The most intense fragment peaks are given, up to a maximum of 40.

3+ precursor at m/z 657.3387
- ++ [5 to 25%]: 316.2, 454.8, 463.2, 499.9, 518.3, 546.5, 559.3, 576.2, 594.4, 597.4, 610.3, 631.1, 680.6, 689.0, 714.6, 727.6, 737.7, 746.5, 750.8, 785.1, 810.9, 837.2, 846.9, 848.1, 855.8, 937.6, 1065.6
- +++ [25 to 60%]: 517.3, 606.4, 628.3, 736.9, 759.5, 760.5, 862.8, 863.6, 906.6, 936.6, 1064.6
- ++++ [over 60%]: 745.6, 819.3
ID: [Formyl]-FASFIDKVQFLEQQNK (confidence 80%); else another sequence or form (confidence 20%)
Measured neutral mass: 1968.994 Da
Assignments:
* 316.2 = b3-H2O
* 463.2 = b4-H2O
* 517.3 = y4
* 594.4 = b5
* 597.4 = b10-H2O++
* 606.4 = b10++
* 689.0 = y11++
* 727.6 = b12++
* 745.6 = y12++
* 759.5 = y6
* 819.3 = y13++
* 855.8 = b14++
* 862.8 = y14++
* 906.6 = y7
* 936.6 = b8
* 937.6 = b8 isotope
* 1064.6 = b9
* 1065.6 = b9 isotope

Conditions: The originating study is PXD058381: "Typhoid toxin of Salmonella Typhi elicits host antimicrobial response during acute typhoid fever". Sample organism: Homo sapiens. Sample conditions: material: blood plasma, immunodepleted of 14 abundant proteins. The sample was digested using trypsin. Recorded with CID fragmentation (instrument: LTQ Orbitrap Elite). Low-resolution MS/MS; allow 0.5 m/z on fragment masses.